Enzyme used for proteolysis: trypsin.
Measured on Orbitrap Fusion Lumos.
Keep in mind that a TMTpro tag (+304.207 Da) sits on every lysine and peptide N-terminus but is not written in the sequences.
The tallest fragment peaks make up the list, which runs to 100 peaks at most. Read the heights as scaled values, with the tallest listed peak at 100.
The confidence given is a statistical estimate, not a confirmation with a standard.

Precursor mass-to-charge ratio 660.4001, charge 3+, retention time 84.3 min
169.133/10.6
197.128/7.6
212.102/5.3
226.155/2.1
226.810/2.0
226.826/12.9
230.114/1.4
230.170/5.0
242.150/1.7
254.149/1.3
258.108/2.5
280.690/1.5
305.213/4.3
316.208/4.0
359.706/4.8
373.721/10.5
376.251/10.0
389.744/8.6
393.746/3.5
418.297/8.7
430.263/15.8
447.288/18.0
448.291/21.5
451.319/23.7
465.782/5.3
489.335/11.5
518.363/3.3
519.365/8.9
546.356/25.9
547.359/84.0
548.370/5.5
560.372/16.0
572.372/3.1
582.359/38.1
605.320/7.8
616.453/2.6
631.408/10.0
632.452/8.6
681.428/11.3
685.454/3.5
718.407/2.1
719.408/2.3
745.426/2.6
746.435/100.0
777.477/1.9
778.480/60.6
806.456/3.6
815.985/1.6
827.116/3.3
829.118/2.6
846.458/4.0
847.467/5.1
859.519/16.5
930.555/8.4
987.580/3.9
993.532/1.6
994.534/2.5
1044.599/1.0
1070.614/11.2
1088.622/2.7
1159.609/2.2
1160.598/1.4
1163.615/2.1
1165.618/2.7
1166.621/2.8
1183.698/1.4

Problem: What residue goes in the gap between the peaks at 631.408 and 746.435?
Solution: The gap equals 115.027 and corresponds to aspartate (D), which has a residue mass of 115.027.

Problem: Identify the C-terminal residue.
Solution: Lysine (K)

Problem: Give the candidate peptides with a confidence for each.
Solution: IAAADIAGTLPVMK (confidence 0.99)

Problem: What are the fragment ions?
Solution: 451.319: y(1) +K | 582.359: y(2) +M | 681.428: y(3) +V | 778.480: y(4) +P | 389.744: y(4)^2 | 418.297: b(1) +I | 489.335: b(2) +A | 560.372: b(3) +A | 631.408: b(4) +A | 746.435: b(5) +D | 859.519: b(6) +I | 930.555: b(7) +A | 987.580: b(8) +G | 1088.622: b(9) +T | 1070.614: b(9)-H2O | 1183.698: b(10)-H2O | 169.133: PV-CO internal | 197.128: PV internal | 212.102: AGT-H2O internal | 230.114: AGT internal | 242.150: IAG internal | 258.108: AAD internal | 305.213: tag ion

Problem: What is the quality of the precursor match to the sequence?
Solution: Computed m/z 660.4000, giving +0.1 ppm error.